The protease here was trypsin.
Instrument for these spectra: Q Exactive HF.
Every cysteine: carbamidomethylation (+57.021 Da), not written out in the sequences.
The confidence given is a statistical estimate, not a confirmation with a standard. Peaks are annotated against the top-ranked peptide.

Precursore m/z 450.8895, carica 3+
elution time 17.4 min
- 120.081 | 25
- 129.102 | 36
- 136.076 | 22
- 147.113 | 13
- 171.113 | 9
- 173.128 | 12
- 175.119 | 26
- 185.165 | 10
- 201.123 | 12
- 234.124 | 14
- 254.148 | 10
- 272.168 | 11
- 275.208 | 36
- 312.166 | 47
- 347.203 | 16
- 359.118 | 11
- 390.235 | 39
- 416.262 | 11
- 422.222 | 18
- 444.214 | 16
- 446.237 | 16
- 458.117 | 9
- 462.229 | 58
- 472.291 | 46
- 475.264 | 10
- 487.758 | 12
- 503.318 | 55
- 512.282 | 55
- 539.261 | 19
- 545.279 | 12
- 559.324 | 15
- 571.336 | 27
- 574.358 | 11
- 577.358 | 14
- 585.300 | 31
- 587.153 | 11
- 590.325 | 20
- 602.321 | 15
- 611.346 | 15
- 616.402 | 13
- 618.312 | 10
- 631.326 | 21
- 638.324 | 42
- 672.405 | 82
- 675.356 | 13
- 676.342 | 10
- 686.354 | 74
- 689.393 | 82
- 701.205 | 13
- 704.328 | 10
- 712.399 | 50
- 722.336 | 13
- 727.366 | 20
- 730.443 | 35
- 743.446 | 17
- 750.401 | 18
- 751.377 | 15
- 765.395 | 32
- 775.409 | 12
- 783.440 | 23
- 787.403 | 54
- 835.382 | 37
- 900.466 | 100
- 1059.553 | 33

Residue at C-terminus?
K (lysine).

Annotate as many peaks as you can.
{"147.113": "y_1 +K", "275.208": "y_2 +K", "390.235": "y_3 +D", "503.318": "y_4 +I", "616.402": "y_5 +L", "730.443": "y_6 +N", "487.758": "y_8++ +DE", "545.279": "y_9++ +D", "129.102": "y_1-H2O", "234.124": "a_2", "120.081": "imm(F)"}

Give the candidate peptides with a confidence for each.
* NFDDENLIDKK [high, 99%]

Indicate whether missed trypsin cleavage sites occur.
The sequence shows 1: after K10.

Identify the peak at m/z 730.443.
Identity of m/z 730.443: y_6 - the last 6 residues (NLIDKK), charge 1+.

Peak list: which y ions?
y1, y2, y3, y4, y5, y6, y8 and y9.

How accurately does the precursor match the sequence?
+0.3 ppm, based on a calculated m/z of 450.8894.